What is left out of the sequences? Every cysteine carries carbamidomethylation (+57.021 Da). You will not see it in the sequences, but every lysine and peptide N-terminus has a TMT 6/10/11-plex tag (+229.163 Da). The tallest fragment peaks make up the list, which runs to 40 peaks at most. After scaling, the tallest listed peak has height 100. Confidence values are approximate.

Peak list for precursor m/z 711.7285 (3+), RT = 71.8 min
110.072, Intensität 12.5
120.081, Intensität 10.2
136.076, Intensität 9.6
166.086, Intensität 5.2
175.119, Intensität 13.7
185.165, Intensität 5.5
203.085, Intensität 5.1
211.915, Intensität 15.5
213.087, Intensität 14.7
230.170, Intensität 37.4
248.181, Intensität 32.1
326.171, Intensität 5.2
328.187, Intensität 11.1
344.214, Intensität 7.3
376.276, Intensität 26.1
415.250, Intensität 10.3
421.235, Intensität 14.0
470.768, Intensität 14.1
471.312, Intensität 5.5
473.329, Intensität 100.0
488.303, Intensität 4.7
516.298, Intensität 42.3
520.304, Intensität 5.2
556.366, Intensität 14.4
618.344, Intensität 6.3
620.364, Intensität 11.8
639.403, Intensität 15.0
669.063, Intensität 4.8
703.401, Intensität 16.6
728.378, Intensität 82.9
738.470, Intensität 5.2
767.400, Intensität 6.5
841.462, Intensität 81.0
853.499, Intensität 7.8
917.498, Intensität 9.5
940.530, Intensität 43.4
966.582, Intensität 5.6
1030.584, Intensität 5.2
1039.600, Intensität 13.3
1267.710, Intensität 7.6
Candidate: NATPDLVVLDVM(+15.99)M(+15.99)PK
Conf.: 99%
Close rivals: -
Elemental formula: C88[13C]8H163N19[15N]2O28S2
Mass error: +0.5 ppm
Cleavages seen: 12 of 14
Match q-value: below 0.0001
Order not fixed by the main ion series: P4-D5, L9-D10
Fragment annotation: y2 473.329 | b5 728.378 | b6 841.462 | b7 940.530 | b3 516.298 | cleaved tag 230.170 | y1 376.276 | y10 2+ 703.401 | int PD 213.087 | y3-CH4SO 556.366 | b8 1039.600 | y3 620.364 | int DLV 328.187 | b2 415.250 | y6-CH4SO 917.498 | b10 1267.710 | b1 344.214 | y4 767.400 | int PDL 326.171 | y7-CH4SO 1030.584 | a3 488.303

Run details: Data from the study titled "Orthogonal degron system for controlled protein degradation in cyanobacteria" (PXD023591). The sample was sourced from Synechococcus elongatus PCC 7942 = FACHB-805. The study installs and optimizes an orthogonal degron system for inducible, controlled protein degradation in the cyanobacterium Synechococcus elongatus PCC 7942. Proteome-wide effects were assessed by TMT-labelled quantitative proteomics comparing uninduced cultures with cultures induced for 2 h and 4 h, three replicates each, all multiplexed in one run. The proteins underwent trypsin digestion.